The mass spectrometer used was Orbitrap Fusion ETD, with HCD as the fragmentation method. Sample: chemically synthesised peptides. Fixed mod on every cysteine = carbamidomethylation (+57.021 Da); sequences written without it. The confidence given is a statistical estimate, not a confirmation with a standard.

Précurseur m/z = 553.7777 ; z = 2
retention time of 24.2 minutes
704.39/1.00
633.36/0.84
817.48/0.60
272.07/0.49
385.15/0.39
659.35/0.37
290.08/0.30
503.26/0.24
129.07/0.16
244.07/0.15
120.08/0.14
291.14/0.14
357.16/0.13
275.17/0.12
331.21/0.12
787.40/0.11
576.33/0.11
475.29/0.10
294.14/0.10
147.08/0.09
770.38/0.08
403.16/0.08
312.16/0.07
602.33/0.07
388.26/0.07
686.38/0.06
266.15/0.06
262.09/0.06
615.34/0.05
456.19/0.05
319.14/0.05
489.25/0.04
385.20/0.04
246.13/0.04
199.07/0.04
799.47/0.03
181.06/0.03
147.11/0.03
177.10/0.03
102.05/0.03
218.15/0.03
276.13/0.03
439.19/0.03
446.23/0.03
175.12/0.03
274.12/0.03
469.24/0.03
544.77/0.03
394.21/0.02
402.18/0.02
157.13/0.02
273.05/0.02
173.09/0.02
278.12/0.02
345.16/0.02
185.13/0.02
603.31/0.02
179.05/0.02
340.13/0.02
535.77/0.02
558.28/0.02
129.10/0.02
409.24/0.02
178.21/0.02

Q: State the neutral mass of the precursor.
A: With 1.00728 as the proton mass, (m/z − 1.00728) × 2 = 1105.541 Da.

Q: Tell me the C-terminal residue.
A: Lysine, symbol K.

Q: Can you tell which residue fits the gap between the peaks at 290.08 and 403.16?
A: The gap comes to 113.08. The residue that fits is leucine or isoleucine (L/I), residue mass 113.08.

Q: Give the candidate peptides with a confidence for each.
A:
1) ECLAGTSLGAK, probability 99%

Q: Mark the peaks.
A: a1 at 102.05, internal-AG at 129.07, y1-H2O at 129.10, y1 at 147.11, internal-LA-CO at 157.13, internal-LA at 185.13, y2 at 218.15, internal-CL-CO at 246.13, a2 at 262.09, b2-H2O at 272.07, internal-CL at 274.12, y3 at 275.17, b2 at 290.08, internal-CLA at 345.16, b3-H2O at 385.15, y4 at 388.26, internal-CLAG at 402.18, b3 at 403.16, y9++ at 409.24, b4-H2O at 456.19, y5 at 475.29, y10++ at 489.25, precursor-H2O++ at 544.77, y6 at 576.33, y7-H2O at 615.34, y7 at 633.36, y8-H2O at 686.38, y8 at 704.39, y9-H2O at 799.47, y9 at 817.48

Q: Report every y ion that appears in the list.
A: y1, y2, y3, y4, y5, y6, y7, y8, y9 and y10.

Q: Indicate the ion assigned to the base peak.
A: At m/z 704.39 the ion is y8, which denotes the last 8 residues (AGTSLGAK), charge 1+.